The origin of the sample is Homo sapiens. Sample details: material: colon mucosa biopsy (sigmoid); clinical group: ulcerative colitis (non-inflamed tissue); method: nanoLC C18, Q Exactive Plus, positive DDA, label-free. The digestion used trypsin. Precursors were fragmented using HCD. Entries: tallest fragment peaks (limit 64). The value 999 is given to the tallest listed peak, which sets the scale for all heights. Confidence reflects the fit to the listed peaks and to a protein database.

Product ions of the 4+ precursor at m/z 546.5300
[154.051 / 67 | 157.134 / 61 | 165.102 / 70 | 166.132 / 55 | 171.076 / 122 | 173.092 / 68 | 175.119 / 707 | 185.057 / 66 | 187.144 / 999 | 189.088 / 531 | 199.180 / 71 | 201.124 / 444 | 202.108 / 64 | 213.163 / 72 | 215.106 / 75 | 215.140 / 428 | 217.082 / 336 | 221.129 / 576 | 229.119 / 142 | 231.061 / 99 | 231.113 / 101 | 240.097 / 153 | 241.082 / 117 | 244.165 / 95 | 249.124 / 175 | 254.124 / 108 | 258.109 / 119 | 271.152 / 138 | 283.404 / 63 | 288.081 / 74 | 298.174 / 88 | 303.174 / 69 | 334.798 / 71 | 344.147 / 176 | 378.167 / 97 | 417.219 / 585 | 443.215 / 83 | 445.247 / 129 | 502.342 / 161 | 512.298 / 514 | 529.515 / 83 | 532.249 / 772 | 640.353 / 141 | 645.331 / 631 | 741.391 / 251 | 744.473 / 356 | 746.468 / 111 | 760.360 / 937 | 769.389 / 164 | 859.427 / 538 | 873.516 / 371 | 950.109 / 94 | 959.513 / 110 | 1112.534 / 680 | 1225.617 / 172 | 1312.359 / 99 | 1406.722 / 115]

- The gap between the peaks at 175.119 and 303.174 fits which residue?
  Subtraction gives 128.055, which matches the residue mass of glutamine (Q) (128.059).

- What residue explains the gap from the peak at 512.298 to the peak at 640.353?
  Peak-to-peak difference 128.055; matches glutamine (Q), residue mass 128.059.

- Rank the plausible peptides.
  NRLQQELDDLVVDLDNQR
Confidence: very strong, 99%

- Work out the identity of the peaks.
  175.119 (y1), 201.124 (internal LD-CO), 229.119 (internal LD), 231.061 (internal DD), 240.097 (internal QE-H2O), 254.124 (b2-NH3), 258.109 (internal QE), 271.152 (b2), 303.174 (y2), 344.147 (internal LDD), 417.219 (y3), 443.215 (internal DDLV), 512.298 (b4), 532.249 (y4), 640.353 (b5), 645.331 (y5), 760.360 (y6), 769.389 (b6), 859.427 (y7), 1112.534 (b9), 1225.617 (b10), 1406.722 (b12-NH3)

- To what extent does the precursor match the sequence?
  Theoretical m/z = 546.5317, thus error = -3.2 ppm.